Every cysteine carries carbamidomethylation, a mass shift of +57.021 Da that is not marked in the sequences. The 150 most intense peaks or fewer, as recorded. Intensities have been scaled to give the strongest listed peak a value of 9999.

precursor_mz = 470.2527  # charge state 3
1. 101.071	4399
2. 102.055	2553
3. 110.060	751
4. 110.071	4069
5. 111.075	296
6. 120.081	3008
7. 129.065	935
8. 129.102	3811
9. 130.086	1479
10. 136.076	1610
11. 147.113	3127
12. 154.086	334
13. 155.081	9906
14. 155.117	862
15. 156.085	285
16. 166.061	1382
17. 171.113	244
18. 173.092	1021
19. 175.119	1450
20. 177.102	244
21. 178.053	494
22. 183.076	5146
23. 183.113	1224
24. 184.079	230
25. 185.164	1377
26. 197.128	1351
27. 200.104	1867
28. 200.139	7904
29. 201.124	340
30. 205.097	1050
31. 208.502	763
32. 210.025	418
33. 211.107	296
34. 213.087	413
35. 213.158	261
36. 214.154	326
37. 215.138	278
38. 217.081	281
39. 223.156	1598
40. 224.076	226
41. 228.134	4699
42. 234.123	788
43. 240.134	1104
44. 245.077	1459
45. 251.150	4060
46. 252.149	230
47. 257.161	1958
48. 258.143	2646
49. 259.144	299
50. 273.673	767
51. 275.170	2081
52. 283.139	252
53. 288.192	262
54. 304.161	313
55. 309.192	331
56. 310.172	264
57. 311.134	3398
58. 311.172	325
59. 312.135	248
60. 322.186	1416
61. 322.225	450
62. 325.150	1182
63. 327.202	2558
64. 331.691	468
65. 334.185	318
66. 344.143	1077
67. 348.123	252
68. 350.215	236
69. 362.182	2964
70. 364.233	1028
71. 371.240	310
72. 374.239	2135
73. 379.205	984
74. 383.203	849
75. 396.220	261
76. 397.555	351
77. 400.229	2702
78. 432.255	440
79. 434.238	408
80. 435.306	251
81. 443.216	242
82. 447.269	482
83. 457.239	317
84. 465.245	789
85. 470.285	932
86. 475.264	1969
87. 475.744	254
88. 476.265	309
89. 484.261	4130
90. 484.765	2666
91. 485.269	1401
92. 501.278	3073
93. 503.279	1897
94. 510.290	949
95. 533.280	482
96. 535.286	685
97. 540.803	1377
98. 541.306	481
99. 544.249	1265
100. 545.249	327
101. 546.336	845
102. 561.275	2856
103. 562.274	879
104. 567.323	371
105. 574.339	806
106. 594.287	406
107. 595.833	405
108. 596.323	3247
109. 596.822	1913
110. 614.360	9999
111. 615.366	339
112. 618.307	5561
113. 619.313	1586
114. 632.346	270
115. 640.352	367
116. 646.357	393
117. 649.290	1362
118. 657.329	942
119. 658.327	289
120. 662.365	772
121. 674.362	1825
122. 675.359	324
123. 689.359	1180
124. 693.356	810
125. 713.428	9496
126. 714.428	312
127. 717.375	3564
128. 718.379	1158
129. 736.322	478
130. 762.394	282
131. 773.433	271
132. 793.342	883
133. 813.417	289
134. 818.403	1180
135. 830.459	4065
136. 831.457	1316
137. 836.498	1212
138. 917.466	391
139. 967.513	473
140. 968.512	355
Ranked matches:
1. EAQIHLVDEVQK	very high, 99%
Mods: none; Monoisotopic mass: 1407.7358 Da; Precursor error: +0.3 ppm; Intensity explained: 42%; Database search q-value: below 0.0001; Protein match: DNA-directed RNA polymerase subunit beta' (rpoC, A0A9R0U633); Residues: 1114-1125; Protein's organism: Amycolatopsis mediterranei; Neutral mass: 1407.736 Da; Residues whose order the peaks leave open: A2-Q3
Peaks accounted for:
y1	147.113
y2	275.170
y3	374.239
y4	503.279
y5	618.307
y6	717.375
y7	830.459
y8	967.513
y8 2+	484.261
y9 2+	540.803
y11 2+	640.352
b7 2+	396.220
y1-H2O	129.102
y1-NH3	130.086
y2-H2O	257.161
y2-NH3	258.143
y4-H2O	485.269
y8-NH3 2+	475.744
y10-H2O 2+	595.833
y10-NH3 2+	596.323
b2-H2O	183.076
b3-H2O	311.134
b5-H2O	561.275
b6-H2O	674.362
b7-H2O	773.433
a1	102.055
a2	173.092
internal VDE	344.143
internal HLV	350.215
internal IHL	364.233
internal QIH	379.205
internal HLVD	465.245
imm Q	101.071
imm H	110.071
imm H isotope	111.075
b2-H2O isotope	184.079
y2-NH3 isotope	259.144
b3-H2O isotope	312.135
y8 2+ isotope	484.765
y9 2+ isotope	541.306
b5-H2O isotope	562.274
y10-NH3 2+ isotope	596.822
y5 isotope	619.313
y6 isotope	718.379
y7 isotope	831.457
y8 isotope	968.512
Further peaks fit a co-eluting peptide: NLVLTPGAR (2+), giving y1 175.119, b2 228.134, b3 327.202, y4 400.229, y5 501.278, y6 614.360, y7 713.428

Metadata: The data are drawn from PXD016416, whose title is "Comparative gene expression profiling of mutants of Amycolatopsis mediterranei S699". The sample is from Amycolatopsis mediterranei S699. Sample details: material: cells. The proteins had been digested by trypsin. Mass spectrometer: Q Exactive.